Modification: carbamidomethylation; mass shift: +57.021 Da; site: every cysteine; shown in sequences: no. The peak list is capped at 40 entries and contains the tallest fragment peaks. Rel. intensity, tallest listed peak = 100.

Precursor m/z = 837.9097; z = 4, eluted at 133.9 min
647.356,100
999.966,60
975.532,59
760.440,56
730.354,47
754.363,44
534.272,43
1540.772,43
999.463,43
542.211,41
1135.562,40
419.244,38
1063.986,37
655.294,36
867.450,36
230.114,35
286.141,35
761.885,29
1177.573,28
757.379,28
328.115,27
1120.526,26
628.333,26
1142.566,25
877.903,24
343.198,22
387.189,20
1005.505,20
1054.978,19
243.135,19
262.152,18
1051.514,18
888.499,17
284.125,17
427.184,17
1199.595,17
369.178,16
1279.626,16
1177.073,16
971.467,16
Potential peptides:
1) EVPDDVDIILLEGSVCLSDHHAMEVALESR (confidence 0.85)
2) EIPDDVDIVLLEGSVCLSDHHAMEVALESR (confidence 0.05)
Mods: only the fixed ones | Calculated monoisotopic mass: 3347.6014 Da | Precursor error: +2.5 ppm | Explained intensity: 37% | Backbone bonds with an ion: 10 of 29 | Neutral mass: 3347.610 Da
Assignments for the first candidate: y2 at 262.15 | int(PDD) at 328.12 | int(LEGS) at 387.19 | int(VPDD) at 427.18 | int(PDDVD) at 542.21 | b6 at 655.29 | y15^2 at 877.90 | y18^2 at 999.46 | y18^2 13C at 999.97 | y9 at 1005.51 | y19-H2O^2 at 1054.98 | y19^2 at 1063.99 | y20^2 at 1120.53 | y10 at 1142.57 | y21^2 at 1177.07 | y21^2 13C at 1177.57 | y11 at 1279.63

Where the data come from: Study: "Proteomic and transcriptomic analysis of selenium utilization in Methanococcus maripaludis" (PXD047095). Sample from Methanococcus maripaludis. Sample conditions: strain: JJ (DSM 2067); genome: CP026606; material: cells; medium: McSe medium. The protease used was trypsin. Data were collected with HCD fragmentation on Q Exactive.